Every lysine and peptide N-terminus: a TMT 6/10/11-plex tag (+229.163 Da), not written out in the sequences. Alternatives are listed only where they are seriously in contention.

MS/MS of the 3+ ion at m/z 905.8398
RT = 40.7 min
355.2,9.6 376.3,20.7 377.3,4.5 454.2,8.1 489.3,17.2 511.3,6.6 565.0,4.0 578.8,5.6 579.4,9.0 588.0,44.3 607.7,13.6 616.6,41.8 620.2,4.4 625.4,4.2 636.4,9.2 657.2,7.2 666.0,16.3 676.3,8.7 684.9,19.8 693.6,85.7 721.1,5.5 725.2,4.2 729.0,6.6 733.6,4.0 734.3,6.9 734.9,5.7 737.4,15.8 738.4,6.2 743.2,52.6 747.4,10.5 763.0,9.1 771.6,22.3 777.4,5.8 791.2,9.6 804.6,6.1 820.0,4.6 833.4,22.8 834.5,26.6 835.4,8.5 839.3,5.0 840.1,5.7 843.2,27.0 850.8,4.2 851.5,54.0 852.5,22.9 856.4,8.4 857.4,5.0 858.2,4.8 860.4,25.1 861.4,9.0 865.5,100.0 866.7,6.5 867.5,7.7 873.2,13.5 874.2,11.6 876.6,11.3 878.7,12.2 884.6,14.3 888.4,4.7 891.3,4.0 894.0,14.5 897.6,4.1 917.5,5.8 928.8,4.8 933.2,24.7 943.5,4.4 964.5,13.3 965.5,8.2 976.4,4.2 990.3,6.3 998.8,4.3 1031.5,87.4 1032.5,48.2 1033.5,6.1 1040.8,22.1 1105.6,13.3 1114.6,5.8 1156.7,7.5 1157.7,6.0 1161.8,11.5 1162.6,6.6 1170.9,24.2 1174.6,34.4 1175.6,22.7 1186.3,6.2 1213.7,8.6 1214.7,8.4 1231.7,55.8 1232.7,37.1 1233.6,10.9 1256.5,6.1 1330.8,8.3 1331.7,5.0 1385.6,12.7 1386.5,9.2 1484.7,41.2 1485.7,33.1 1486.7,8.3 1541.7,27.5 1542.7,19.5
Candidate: M[+15.9949]LGEALGNPQEVGPLLNTM[+15.9949]IK
Estimated confidence: 99%
Other candidates: none
Molecular formula: C113[13C]8H205N27[15N]2O36S2
Calculated monoisotopic mass: 2714.4753 Da
Mass error: +8.2 ppm
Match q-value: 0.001
Source protein: Hypoxia-inducible factor 1-alpha inhibitor (HIF1AN, Q9NWT6)
Measured neutral mass: 2714.498 Da
Fragment assignments: 376.3 = y(1) | 489.3 = y(2) | 588.0 = y(8)^2+ | 616.6 = y(9)^2+ | 636.4 = y(3) | 666.0 = y(10)^2+ | 676.3 = b(4) | 693.6 = b(11)^2+ | 737.4 = y(4) | 738.4 = y(4) M+1 | 743.2 = b(12)^2+ | 747.4 = b(5) | 771.6 = b(13)^2+ | 820.0 = b(14)^2+ | 833.4 = y(5)-H2O | 843.2 = y(13)^2+ | 851.5 = y(5) | 852.5 = y(5) M+1 | 860.4 = b(6) | 861.4 = b(6) M+1 | 867.5 = b(15)-H2O^2+ | 876.6 = b(15)^2+ | 917.5 = b(7) | 933.2 = b(16)^2+ | 964.5 = y(6) | 965.5 = y(6) M+1 | 1031.5 = b(8) | 1032.5 = b(8) M+1 | 1040.8 = b(18)^2+ | 1156.7 = y(8)-H2O | 1174.6 = y(8) | 1175.6 = y(8) M+1 | 1213.7 = y(9)-H2O | 1231.7 = y(9) | 1232.7 = y(9) M+1 | 1256.5 = b(10) | 1330.8 = y(10) | 1331.7 = y(10) M+1 | 1385.6 = b(11) | 1386.5 = b(11) M+1 | 1484.7 = b(12) | 1485.7 = b(12) M+1 | 1541.7 = b(13) | 1542.7 = b(13) M+1

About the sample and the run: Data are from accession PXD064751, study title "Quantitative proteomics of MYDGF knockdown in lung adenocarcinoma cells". The sample analysed here came from Homo sapiens. Proteolytic enzyme: trypsin. Mass spectrometer: Orbitrap Fusion Lumos. Fragmentation method: CID. Fragment masses are of low resolution, good to about 0.5 m/z.